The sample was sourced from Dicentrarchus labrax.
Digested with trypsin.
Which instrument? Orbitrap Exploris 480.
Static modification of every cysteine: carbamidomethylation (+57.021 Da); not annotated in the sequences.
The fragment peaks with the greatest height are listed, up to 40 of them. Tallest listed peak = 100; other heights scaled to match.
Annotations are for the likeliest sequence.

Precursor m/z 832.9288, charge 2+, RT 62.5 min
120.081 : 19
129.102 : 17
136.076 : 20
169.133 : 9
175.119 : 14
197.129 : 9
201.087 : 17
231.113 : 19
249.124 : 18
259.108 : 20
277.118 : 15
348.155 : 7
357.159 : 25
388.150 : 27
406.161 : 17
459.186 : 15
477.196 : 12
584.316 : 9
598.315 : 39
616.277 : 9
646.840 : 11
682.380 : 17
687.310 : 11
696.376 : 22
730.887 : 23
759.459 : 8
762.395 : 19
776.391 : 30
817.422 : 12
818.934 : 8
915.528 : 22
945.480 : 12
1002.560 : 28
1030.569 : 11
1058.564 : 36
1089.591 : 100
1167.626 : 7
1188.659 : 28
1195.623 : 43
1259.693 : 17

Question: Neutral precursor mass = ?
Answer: By the relation M = (m/z − 1.00728) × 2, M is 1663.843 Da.

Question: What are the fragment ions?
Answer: 1089.59 (y10), 1188.66 (y11), 1002.56 (y9), 388.15 (b3-H2O), 915.53 (y8), 259.11 (b2-H2O), 120.08 (imm(F)), 249.12 (a2), 201.09 (EA internal), 1259.69 (y12), 406.16 (b3), 277.12 (b2), 459.19 (b4-H2O), 175.12 (y1), 477.20 (b4), 348.16 (FEA internal)

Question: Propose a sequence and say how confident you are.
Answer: EFEAVSSGTQVEIIR
Assignment confidence: 99%

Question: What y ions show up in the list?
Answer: y1, y8, y9, y10, y11 and y12.

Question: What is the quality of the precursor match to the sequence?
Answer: The calculated m/z comes out at 832.9281, for an error of +0.8 ppm.

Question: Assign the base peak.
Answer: At m/z 1089.591 the ion is y10, which denotes the last 10 residues (SSGTQVEIIR), charge 1+.

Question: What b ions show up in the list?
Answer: b2, b3 and b4.